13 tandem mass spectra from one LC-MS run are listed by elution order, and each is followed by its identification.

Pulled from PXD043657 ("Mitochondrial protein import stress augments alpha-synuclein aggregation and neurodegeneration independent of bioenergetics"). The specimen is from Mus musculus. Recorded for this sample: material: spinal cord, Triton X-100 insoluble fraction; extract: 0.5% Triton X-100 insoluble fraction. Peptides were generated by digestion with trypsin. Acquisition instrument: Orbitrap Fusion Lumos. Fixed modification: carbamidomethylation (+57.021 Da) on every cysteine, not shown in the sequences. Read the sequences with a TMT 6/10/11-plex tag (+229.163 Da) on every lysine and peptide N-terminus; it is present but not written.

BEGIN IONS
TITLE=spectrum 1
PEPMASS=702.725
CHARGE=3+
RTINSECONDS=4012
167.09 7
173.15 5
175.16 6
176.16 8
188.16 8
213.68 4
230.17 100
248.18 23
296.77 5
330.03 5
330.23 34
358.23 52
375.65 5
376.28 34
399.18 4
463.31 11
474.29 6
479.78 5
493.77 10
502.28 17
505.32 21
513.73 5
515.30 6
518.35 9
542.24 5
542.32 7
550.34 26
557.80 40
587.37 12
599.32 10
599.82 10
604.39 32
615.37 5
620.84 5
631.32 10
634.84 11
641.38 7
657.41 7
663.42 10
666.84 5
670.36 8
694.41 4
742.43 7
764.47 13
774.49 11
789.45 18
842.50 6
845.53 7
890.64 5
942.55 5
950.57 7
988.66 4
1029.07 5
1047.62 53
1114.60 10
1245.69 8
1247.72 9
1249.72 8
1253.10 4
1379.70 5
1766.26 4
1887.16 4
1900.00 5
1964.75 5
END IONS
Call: RAAQLCGAGM[Oxidation]AAVVEK [0.90]
Assigned peaks: 230.17 whole tag | 376.28 y1 | 493.77 b7^2 | 505.32 y2 | 557.80 b9^2 | 604.39 y3 | 631.32 b10^2 | 666.84 b11^2 | 774.49 y5 | 845.53 y6 | 1114.60 b9
Probably mixed in: QPSVTISSK, 2+, precursor 702.93. Ions: 463.31 y2 | 542.32 b3 | 550.34 y3 | 641.38 b4 | 663.42 y4 | 742.43 b5 | 764.47 y5 | 942.55 b7 | 950.57 y7 | 1047.62 y8

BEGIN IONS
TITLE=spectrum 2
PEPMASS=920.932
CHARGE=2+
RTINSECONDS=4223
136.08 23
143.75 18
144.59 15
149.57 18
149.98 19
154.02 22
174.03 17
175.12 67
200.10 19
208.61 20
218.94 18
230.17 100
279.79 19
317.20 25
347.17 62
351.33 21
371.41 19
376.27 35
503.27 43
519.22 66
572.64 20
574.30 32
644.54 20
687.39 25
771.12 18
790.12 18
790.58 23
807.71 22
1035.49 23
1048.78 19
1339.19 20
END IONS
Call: SADALAGYAASDGDGDR [0.90]
Assigned peaks: 136.08 immonium Y | 175.12 y1 | 230.17 whole tag | 317.20 b1 | 347.17 y3 | 503.27 b3 | 519.22 y5 | 574.30 b4 | 687.39 b5

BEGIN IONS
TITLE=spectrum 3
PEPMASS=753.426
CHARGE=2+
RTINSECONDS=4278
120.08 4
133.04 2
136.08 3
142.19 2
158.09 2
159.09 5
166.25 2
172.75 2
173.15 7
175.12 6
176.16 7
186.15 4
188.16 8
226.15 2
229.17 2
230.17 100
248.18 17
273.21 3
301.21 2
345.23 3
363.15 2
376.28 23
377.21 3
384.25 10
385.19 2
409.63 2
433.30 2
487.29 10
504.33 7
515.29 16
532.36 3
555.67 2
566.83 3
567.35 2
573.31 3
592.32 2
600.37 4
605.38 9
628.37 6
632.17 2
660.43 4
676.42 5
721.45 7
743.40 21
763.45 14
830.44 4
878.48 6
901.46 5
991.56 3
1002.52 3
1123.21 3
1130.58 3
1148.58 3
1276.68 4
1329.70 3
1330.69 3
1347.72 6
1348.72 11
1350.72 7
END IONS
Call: PGMIDSATQK [0.90]
Assigned peaks: 230.17 whole tag | 376.28 y1 | 384.25 b2 | 487.29 a3 | 504.33 y2 | 515.29 b3 | 600.37 a4 | 605.38 y3 | 628.37 b4 | 676.42 y4 | 743.40 b5 | 763.45 y5 | 830.44 b6 | 878.48 y6 | 901.46 b7 | 991.56 y7 | 1002.52 b8 | 1130.58 b9

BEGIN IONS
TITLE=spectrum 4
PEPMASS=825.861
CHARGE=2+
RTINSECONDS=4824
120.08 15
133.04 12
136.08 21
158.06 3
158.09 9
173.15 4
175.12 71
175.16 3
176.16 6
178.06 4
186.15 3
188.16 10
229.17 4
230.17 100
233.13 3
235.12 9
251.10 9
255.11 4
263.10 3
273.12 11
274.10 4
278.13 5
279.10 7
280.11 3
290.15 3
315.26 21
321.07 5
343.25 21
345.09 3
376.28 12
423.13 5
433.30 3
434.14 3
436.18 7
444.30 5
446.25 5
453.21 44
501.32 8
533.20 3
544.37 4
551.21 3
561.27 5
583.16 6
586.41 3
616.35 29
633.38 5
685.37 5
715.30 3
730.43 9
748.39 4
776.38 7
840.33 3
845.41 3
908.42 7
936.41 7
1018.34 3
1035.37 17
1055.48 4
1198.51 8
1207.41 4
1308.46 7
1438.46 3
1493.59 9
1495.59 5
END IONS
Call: LTGDCCFDYDR [0.99]
Assigned peaks: 120.08 immonium F | 133.04 immonium C(cam) | 136.08 immonium Y | 158.09 y1-NH3 | 175.12 y1 | 230.17 whole tag | 251.10 internal-DY-CO | 263.10 internal-FD | 273.12 y2-NH3 | 274.10 internal-TGD | 279.10 internal-DY | 290.15 y2 | 315.26 a1 | 321.07 internal-CC | 343.25 b1 | 423.13 internal-CFD | 434.14 internal-TGDC | 436.18 y3-NH3 | 444.30 b2 | 453.21 y3 | 501.32 b3 | 551.21 y4-NH3 | 583.16 internal-DCCF | 616.35 b4 | 715.30 y5 | 748.39 a5 | 776.38 b5 | 908.42 a6 | 936.41 b6 | 1018.34 y7-NH3 | 1035.37 y7 | 1198.51 b8 | 1207.41 y9 | 1308.46 y10

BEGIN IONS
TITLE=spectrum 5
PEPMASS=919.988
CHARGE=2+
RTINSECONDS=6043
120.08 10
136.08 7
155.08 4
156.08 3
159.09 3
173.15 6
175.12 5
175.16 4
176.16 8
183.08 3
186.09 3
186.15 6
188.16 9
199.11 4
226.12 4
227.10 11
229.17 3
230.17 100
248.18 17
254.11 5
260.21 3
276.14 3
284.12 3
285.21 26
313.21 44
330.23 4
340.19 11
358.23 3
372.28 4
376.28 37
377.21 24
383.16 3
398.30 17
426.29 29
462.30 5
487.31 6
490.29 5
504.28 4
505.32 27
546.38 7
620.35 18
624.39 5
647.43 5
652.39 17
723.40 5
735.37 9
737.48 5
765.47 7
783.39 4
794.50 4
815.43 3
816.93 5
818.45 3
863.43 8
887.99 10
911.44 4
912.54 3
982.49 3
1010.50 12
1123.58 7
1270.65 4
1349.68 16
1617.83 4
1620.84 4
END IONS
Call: M[Oxidation]LPELFQDDEK [0.99]
Assigned peaks: 120.08 immonium F | 230.17 whole tag | 340.19 internal-LPE | 376.28 y1 | 377.21 b1 | 426.29 b2-CH4SO | 462.30 a2 | 487.31 y2-H2O | 490.29 b2 | 505.32 y2 | 620.35 y3 | 652.39 b4-CH4SO | 735.37 y4 | 765.47 b5-CH4SO | 863.43 y5 | 887.99 prec-CH4SO^2 | 912.54 b6-CH4SO | 1010.50 y6 | 1123.58 y7 | 1270.65 b9-CH4SO | 1349.68 y9

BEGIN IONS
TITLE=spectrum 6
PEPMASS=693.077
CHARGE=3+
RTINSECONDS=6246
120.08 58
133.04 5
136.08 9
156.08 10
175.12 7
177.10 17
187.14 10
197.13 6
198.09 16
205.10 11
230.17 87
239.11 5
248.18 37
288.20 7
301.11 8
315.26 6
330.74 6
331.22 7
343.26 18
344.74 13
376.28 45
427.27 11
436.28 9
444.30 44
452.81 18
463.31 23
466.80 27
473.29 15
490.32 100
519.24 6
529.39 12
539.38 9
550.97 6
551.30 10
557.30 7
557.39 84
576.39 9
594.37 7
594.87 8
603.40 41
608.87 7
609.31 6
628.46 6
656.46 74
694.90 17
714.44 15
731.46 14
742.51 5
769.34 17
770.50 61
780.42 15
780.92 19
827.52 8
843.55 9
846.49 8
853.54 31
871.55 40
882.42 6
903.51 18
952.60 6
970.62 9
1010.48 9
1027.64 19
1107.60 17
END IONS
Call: LTIVNTVGFGDQINK [0.99]
Assigned peaks: 120.08 immonium F | 177.10 internal-GF-CO | 205.10 internal-GF | 230.17 whole tag | 301.11 internal-GDQ | 315.26 a1 | 343.26 b1 | 376.28 y1 | 444.30 b2 | 473.29 y2-NH3 | 490.32 y2 | 529.39 a3 | 539.38 b3-H2O | 557.39 b3 | 603.40 y3 | 628.46 a4 | 656.46 b4 | 714.44 y4-NH3 | 731.46 y4 | 742.51 a5 | 770.50 b5 | 843.55 a6 | 846.49 y5 | 853.54 b6-H2O | 871.55 b6 | 903.51 y6 | 952.60 b7-H2O | 970.62 b7 | 1027.64 b8 | 1107.60 y8

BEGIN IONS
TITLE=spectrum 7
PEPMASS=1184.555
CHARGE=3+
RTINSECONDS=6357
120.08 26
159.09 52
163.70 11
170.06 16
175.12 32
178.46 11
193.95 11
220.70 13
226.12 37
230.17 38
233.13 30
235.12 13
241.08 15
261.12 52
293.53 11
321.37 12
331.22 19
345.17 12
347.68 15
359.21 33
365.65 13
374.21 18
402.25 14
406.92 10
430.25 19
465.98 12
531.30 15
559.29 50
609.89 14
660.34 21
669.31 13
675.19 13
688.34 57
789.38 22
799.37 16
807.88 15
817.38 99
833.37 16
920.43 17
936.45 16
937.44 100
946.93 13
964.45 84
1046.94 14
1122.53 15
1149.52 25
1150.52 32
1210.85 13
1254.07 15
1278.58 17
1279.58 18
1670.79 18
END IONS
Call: EAEEEFWQNQHPQPYIFPDSPGGTSFER [0.90]
Assigned peaks: 120.08 immonium F | 159.09 immonium W | 175.12 y1 | 226.12 y3^2 | 230.17 whole tag | 235.12 internal-HP | 261.12 y4-NH3^2 | 331.22 a1 | 359.21 b1 | 374.21 internal-PYI | 402.25 a2 | 430.25 b2 | 531.30 a3 | 559.29 b3 | 660.34 a4 | 688.34 b4 | 789.38 a5 | 799.37 b5-H2O | 817.38 b5 | 833.37 y8-NH3 | 936.45 a6 | 937.44 y9 | 964.45 b6 | 1122.53 a7 | 1149.52 y11 | 1150.52 b7 | 1278.58 b8 | 1279.58 b8 iso1

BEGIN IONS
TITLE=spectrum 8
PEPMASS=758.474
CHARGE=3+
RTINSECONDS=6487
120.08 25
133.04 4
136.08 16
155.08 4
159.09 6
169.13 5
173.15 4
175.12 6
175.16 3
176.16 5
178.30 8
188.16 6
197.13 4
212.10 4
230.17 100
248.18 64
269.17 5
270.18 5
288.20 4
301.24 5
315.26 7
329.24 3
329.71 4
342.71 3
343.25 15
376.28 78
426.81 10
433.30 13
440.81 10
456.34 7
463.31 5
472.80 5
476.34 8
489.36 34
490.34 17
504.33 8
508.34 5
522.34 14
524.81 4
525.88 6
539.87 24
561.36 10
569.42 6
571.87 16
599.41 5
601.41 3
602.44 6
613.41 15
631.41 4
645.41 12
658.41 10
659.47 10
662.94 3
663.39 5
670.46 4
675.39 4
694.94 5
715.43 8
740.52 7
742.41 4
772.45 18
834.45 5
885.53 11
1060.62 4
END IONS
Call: M[Oxidation]KPLVVFVLGGPGAGK [0.99]
Assigned peaks: 120.08 immonium F | 212.10 internal-GGP | 230.17 whole tag | 270.18 internal-VLG | 329.71 y5^2 | 376.28 y1 | 433.30 y2 | 472.80 b4^2 | 504.33 y3 | 522.34 b5^2 | 561.36 y4 | 571.87 b6^2 | 645.41 b7^2 | 658.41 y5 | 670.46 b2-CH4SO | 694.94 b8^2 | 715.43 y6 | 772.45 y7 | 885.53 y8

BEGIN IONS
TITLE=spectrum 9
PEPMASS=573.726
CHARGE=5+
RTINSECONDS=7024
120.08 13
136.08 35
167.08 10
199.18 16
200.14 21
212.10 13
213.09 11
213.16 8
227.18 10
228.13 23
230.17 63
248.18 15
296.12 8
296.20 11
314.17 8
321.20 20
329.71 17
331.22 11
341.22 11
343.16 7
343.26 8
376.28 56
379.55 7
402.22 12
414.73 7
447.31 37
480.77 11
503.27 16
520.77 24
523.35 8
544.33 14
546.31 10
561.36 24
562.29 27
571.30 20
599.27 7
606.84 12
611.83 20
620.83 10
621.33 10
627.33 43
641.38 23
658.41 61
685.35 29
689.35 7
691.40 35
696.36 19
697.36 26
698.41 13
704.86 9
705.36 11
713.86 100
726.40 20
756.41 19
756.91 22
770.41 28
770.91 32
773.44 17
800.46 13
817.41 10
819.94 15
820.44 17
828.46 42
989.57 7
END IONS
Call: YALNHPDTVEGLVLINIDPNAK [0.99]
Assigned peaks: 136.08 immonium Y | 199.18 internal-LI-CO | 200.14 internal-LN-CO | 212.10 internal-PN | 213.09 internal-PD | 213.16 internal-LV | 227.18 internal-LI | 228.13 internal-LN | 230.17 whole tag | 321.20 y4-NH3^2 | 329.71 y4^2 | 341.22 internal-LIN | 343.16 internal-NID | 376.28 y1 | 414.73 b5^2 | 447.31 y2 | 520.77 b7^2 | 544.33 y3-NH3 | 561.36 y3 | 562.29 b8-H2O^2 | 571.30 b8^2 | 599.27 internal-PDTVEG | 611.83 b9-H2O^2 | 620.83 b9^2 | 621.33 b9^2 iso1 | 641.38 y4-NH3 | 658.41 y4 | 685.35 b10^2 | 691.40 b4 | 704.86 b11-H2O^2 | 705.36 b11-H2O^2 iso1 | 713.86 b11^2 | 756.41 y5-NH3 | 770.41 b12^2 | 770.91 b12^2 iso1 | 773.44 y5 | 800.46 a5 | 819.94 b13^2 | 820.44 b13^2 iso1 | 828.46 b5

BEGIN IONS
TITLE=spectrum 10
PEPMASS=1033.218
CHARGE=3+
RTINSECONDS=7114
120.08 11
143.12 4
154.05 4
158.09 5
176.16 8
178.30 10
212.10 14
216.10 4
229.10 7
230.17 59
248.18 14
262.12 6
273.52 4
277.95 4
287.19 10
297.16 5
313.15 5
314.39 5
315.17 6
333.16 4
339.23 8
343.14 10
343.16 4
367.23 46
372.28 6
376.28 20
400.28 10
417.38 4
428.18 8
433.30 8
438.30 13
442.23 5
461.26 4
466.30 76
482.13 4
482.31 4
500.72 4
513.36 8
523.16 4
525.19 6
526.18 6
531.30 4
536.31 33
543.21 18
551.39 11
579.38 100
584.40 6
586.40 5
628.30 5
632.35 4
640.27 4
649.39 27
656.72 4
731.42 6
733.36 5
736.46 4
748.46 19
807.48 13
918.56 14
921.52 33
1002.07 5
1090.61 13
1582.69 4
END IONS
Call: HVIPMNPNTDDLFNAVGDGIVLCK [0.90]
Assigned peaks: 120.08 immonium F | 212.10 internal-NP | 216.10 internal-NT | 229.10 internal-PM | 230.17 whole tag | 262.12 internal-FN | 313.15 internal-PNT | 333.16 internal-FNA | 339.23 a1 | 343.14 internal-PMN | 343.16 internal-AVGD | 367.23 b1 | 376.28 y1 | 428.18 internal-PNTD | 438.30 a2 | 461.26 b6^2 | 466.30 b2 | 536.31 y2 | 543.21 internal-PNTDD | 551.39 a3 | 579.38 b3 | 649.39 y3 | 748.46 y4 | 807.48 b5 | 918.56 y6 | 921.52 b6 | 1090.61 y8

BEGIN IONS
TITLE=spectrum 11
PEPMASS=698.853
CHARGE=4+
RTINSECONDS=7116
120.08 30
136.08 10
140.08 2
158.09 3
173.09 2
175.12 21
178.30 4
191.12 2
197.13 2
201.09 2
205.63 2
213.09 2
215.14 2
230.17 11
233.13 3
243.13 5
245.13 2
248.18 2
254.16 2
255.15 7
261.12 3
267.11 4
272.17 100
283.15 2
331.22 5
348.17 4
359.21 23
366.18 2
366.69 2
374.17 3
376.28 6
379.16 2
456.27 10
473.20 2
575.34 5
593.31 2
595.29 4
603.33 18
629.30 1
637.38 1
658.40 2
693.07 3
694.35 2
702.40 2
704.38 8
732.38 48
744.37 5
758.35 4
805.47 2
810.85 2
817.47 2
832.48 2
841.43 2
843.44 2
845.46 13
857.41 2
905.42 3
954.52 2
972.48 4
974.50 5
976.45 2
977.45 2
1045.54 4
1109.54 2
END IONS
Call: EPFELEAFYTNLHEVPYPDPR [0.99]
Assigned peaks: 120.08 immonium F | 136.08 immonium Y | 158.09 y1-NH3 | 173.09 internal-EA-CO | 175.12 y1 | 197.13 internal-VP | 201.09 internal-EA | 213.09 internal-PD | 215.14 internal-EL-CO | 230.17 whole tag | 233.13 internal-PY-CO | 243.13 internal-EL | 245.13 internal-PF | 254.16 y2-H2O | 255.15 y2-NH3 | 261.12 internal-PY | 267.11 internal-HE | 272.17 y2 | 331.22 a1 | 348.17 internal-HEV-H2O | 359.21 b1 | 366.18 internal-HEV | 374.17 internal-PFE | 379.16 internal-YTN | 456.27 b2 | 473.20 internal-PYPD | 575.34 a3 | 603.33 b3 | 629.30 y5-H2O | 694.35 prec-H2O^4 | 704.38 a4 | 732.38 b4 | 744.37 y6 | 817.47 a5 | 843.44 y7 | 845.46 b5 | 972.48 y8 | 974.50 b6 | 1045.54 b7 | 1109.54 y9

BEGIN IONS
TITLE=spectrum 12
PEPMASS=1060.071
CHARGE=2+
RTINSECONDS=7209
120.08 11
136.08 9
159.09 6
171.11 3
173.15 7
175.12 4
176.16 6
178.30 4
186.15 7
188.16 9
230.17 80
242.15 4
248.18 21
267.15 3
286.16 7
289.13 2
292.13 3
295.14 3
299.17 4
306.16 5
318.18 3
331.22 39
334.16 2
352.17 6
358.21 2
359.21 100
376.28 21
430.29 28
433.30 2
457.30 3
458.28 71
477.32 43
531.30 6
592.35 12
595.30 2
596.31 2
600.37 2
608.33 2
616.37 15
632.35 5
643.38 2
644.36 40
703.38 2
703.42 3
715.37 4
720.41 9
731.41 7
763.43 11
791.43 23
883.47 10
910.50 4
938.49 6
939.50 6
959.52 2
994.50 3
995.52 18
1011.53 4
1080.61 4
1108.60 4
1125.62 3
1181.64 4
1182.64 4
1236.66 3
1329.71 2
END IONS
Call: EVWFFGLQYQDTK [0.99]
Assigned peaks: 120.08 immonium F | 136.08 immonium Y | 159.09 immonium W | 171.11 internal-GL | 230.17 whole tag | 242.15 internal-LQ | 267.15 internal-FF-CO | 286.16 internal-VW | 292.13 internal-QY | 295.14 internal-FF | 299.17 internal-GLQ | 306.16 internal-WF-CO | 318.18 internal-FGL | 331.22 a1 | 334.16 internal-WF | 352.17 internal-FFG | 359.21 b1 | 376.28 y1 | 430.29 a2 | 458.28 b2 | 477.32 y2 | 592.35 y3 | 616.37 a3 | 644.36 b3 | 703.38 y4-NH3 | 720.41 y4 | 763.43 a4 | 791.43 b4 | 883.47 y5 | 910.50 a5 | 938.49 b5 | 939.50 b5 iso1 | 994.50 y6-NH3 | 995.52 b6 | 1011.53 y6 | 1080.61 a7 | 1108.60 b7 | 1181.64 y8 | 1182.64 y8 iso1 | 1236.66 b8

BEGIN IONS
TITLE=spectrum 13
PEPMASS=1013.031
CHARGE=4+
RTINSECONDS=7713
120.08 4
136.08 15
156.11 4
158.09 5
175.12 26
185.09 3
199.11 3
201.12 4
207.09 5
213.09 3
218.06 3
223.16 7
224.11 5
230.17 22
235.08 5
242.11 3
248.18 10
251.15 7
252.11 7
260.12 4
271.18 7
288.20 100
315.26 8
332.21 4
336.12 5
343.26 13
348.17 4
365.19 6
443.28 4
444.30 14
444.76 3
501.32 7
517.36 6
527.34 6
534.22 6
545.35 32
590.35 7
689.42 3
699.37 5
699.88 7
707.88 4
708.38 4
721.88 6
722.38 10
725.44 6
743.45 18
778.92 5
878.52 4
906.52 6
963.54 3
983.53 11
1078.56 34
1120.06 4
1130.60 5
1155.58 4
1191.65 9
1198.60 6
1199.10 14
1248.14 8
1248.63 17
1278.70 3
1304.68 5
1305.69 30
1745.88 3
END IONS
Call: LTTPTYGDLNHLVSATMSGVTTCLRFPGQLNADLR [0.90]
Assigned peaks: 120.08 immonium F | 136.08 immonium Y | 158.09 y1-NH3 | 175.12 y1 | 199.11 internal-TP | 201.12 internal-VT | 223.16 internal-HL-CO | 224.11 internal-NH-CO | 230.17 whole tag | 242.11 internal-SAT-H2O | 251.15 internal-HL | 252.11 internal-NH | 260.12 internal-SAT | 271.18 y2-NH3 | 288.20 y2 | 315.26 a1 | 336.12 internal-YGD | 343.26 b1 | 365.19 internal-LNH | 444.30 b2 | 517.36 a3 | 527.34 b3-H2O | 534.22 internal-PTYGD | 545.35 b3 | 721.88 b11^2 | 722.38 b11^2 iso1 | 725.44 b5-H2O | 743.45 b5 | 878.52 a6 | 906.52 b6 | 963.54 b7 | 983.53 y9 | 1078.56 b8 | 1130.60 y10 | 1191.65 b9 | 1305.69 b10